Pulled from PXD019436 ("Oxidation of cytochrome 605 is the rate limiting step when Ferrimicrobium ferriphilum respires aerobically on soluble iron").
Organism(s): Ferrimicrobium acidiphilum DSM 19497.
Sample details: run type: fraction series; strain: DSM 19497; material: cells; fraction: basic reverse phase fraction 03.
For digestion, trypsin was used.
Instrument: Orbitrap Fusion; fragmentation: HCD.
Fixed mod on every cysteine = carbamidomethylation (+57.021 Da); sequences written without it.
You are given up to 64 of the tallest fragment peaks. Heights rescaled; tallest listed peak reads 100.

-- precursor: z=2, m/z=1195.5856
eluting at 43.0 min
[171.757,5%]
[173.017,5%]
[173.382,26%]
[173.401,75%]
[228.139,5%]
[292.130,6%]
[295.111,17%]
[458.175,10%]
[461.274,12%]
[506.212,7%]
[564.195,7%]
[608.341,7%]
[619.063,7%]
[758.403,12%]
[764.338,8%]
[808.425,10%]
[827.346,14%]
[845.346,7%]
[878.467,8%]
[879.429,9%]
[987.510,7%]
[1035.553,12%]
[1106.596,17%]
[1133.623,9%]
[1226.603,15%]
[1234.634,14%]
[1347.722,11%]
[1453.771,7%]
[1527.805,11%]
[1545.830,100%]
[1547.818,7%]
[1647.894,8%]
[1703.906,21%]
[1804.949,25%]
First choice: FM(+15.99)YQTGTPTLQAQVEAFATAAK (99%)
Modified residues: oxidation on M2 | Formula: C107H164N26O34S | Monoisotopic mass: 2389.1624 Da | Backbone bonds with an ion: 12 of 21 | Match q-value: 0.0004 | Organism: Ferrimicrobium acidiphilum | Neutral mass: 2389.157 Da | Order taken from the database: F1-M2, G6-T7, P8-T9, Q13-V14, E15-A16, A18-K22
Peak annotations:
[171.757,5%] unknown
[173.017,5%] unknown
[173.382,26%] unknown
[173.401,75%] unknown
[228.139,5%] unknown
[292.130,6%] int. YQ
[295.111,17%] b2
[458.175,10%] b3
[461.274,12%] y5
[506.212,7%] unknown
[564.195,7%] unknown
[608.341,7%] y6
[619.063,7%] unknown
[758.403,12%] unknown
[764.338,8%] unknown
[808.425,10%] y8
[827.346,14%] b7-H2O
[845.346,7%] b7
[878.467,8%] unknown
[879.429,9%] unknown
[987.510,7%] unknown
[1035.553,12%] y10
[1106.596,17%] y11
[1133.623,9%] unknown
[1226.603,15%] unknown
[1234.634,14%] y12
[1347.722,11%] y13
[1453.771,7%] unknown
[1527.805,11%] y15-H2O
[1545.830,100%] y15
[1547.818,7%] unknown
[1647.894,8%] unknown
[1703.906,21%] y17
[1804.949,25%] y18